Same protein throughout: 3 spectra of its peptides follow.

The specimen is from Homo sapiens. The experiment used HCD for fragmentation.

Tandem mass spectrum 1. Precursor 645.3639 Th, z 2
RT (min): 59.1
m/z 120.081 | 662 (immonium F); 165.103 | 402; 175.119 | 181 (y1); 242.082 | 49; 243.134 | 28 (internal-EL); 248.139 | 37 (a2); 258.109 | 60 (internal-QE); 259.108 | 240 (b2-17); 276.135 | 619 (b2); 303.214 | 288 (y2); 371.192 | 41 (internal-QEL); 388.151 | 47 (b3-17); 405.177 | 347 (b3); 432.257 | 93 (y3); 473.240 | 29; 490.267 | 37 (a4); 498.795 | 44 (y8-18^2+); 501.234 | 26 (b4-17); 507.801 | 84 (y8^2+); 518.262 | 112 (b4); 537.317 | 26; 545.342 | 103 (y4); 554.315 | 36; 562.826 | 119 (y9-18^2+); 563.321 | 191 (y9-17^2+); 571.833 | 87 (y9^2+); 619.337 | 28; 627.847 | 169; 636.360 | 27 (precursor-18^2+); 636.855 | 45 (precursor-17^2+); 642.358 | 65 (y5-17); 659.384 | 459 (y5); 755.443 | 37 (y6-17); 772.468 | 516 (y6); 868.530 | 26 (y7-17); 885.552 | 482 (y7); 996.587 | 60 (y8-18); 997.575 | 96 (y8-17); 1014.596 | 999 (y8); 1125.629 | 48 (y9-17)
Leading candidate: FQELLNLEKR
Confidence in the match: confident, 99%

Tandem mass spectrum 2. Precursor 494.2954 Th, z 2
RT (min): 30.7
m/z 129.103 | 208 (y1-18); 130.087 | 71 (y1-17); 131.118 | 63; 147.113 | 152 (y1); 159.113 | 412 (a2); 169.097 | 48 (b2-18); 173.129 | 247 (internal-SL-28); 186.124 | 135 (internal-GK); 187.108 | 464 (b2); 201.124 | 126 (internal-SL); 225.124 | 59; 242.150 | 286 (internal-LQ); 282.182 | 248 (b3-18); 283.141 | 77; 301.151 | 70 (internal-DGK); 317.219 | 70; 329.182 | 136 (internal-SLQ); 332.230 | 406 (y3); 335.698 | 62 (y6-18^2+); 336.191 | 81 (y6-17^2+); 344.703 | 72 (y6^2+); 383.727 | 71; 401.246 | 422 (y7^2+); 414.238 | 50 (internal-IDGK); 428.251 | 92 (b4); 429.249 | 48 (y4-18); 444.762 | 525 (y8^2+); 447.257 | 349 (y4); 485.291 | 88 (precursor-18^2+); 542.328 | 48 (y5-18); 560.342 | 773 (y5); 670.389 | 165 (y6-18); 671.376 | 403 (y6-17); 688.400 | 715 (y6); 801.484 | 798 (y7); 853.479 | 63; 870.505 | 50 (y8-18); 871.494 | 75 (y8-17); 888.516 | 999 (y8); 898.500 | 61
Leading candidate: VSLQIDGKK
Confidence in the match: confident, 99%

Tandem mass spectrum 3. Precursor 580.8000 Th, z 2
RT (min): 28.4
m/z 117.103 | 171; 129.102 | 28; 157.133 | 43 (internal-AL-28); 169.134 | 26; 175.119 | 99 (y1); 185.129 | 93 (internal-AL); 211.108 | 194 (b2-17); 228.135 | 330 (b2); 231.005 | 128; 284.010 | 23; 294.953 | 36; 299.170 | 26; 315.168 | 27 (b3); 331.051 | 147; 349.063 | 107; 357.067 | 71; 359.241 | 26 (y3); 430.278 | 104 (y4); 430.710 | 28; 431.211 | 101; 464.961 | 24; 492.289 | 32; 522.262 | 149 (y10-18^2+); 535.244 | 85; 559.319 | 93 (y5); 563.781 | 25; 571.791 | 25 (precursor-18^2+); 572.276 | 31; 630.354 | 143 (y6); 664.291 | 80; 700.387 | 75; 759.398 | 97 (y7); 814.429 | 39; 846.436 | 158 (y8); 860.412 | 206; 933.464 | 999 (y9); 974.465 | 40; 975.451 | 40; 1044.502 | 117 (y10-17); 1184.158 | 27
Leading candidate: VQSSEAEALAR
Confidence in the match: confident, 99%

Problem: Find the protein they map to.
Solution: GTP-binding protein Di-Ras2 (DIRAS2, Q96HU8).

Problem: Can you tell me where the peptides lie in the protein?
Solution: VQSSEAEALAR (131-141), FQELLNLEKR (162-171), VSLQIDGKK (174-182).

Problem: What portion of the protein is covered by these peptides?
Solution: Coverage by residue: 30 of 199 (15%).